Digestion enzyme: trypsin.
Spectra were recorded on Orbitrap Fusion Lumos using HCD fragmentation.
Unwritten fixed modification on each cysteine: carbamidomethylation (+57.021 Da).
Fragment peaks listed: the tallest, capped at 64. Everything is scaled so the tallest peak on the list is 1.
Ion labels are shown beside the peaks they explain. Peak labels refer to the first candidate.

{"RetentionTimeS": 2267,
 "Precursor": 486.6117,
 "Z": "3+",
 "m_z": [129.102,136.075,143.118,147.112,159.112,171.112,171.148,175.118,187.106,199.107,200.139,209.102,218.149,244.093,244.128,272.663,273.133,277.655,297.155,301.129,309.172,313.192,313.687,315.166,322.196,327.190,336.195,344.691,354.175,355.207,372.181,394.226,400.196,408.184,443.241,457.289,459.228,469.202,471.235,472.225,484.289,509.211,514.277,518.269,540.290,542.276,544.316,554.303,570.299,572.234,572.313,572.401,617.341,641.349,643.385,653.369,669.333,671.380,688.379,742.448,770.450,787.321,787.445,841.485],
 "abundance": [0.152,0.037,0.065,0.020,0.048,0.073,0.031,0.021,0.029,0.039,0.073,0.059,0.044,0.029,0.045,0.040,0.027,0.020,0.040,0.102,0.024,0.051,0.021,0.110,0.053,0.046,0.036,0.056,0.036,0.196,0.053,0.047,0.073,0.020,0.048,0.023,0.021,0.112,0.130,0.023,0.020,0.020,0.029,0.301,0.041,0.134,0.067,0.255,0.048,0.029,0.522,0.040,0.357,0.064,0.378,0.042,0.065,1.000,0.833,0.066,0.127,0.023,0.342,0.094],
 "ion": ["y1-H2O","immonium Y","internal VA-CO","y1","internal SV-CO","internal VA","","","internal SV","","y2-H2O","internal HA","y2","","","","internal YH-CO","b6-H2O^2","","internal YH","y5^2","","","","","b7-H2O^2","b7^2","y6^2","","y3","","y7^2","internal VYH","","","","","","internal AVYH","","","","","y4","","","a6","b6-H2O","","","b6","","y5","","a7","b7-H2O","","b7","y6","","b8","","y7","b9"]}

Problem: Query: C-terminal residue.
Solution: Residue: lysine (K).

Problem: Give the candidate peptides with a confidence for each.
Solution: GRGTLSVVAVYHAK
Chance of being right: 98%

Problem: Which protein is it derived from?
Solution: Complement C3 (C3, P01027), residues 1338 to 1351.

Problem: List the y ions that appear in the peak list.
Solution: y1, y2, y3, y4, y5, y6 and y7.

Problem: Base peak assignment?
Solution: The peak at m/z 671.380 is the ion b7, which here means the first 7 residues (GRGTLSV), charge 1+.